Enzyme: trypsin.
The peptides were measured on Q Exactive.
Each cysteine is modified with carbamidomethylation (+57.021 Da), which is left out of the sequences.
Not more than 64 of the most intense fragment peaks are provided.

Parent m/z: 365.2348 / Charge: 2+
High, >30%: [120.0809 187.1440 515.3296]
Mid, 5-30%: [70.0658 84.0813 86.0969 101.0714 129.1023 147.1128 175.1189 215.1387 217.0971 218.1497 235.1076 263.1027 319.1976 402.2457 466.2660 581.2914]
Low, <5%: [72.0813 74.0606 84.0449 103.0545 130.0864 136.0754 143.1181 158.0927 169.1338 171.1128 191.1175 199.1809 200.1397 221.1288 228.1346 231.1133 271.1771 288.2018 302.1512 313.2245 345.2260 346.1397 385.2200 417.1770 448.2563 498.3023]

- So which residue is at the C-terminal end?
  Arginine, written R.

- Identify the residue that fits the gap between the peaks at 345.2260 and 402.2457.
  The step is 57.0197; glycine (G) has residue mass 57.0215 and matches it.

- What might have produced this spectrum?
  TLIGGIR
How sure: 99%
Not ruled out: -

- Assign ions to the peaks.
  175.1189 -> y1+; 288.2018 -> y2+; 345.2260 -> y3+; 402.2457 -> y4+; 515.3296 -> y5+; 215.1387 -> b2+; 158.0927 -> y1-NH3+; 271.1771 -> y2-NH3+; 385.2200 -> y4-NH3+; 498.3023 -> y5-NH3+; 74.0606 -> a1+; 187.1440 -> a2+; 143.1181 -> internal-IG-CO; 171.1128 -> internal-IG; 228.1346 -> internal-IGG; 86.0969 -> Imm-L/I